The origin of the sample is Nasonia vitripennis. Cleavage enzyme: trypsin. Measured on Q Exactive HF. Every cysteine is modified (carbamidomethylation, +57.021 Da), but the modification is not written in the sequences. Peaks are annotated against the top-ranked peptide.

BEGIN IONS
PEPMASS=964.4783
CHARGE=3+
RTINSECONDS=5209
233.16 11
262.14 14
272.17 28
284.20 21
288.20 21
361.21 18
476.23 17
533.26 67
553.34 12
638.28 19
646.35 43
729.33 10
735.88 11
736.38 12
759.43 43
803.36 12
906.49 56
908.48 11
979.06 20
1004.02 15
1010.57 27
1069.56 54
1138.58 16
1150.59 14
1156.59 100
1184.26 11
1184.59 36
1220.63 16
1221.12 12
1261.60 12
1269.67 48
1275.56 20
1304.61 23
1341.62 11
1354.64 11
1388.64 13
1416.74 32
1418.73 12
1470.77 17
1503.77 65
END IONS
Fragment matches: 262.14 y(2) +DK, 361.21 y(3) +V, 476.23 y(4) +D, 533.26 y(5) +G, 646.35 y(6) +L, 759.43 y(7) +L, 906.49 y(8) +F, 1069.56 y(9) +Y, 1156.59 y(10) +S, 1269.67 y(11) +L, 1416.74 y(12) +F, 1503.77 y(13) +S, 1304.61 y(23)(2+), 284.20 b(3) +LAV, 1275.56 b(12), 638.28 b(12)(2+), 1388.64 b(13) +I, 1138.58 y(10)-H2O, 729.33 b(14)-H2O(2+), 803.36 b(15)-NH3(2+)
Candidates:
1) LAVSCDESGKNNISFLSYFLLGDVDK [confident]
Molecular formula: C128H199N31O43S
Calculated mass: 2890.4059 Da
Precursor mass error: +2.5 ppm
Intensity explained: 68%
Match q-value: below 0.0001
Precursor neutral mass: 2890.413 Da
Residues whose order the peaks leave open: L1-V3, S4-N12, D25-K26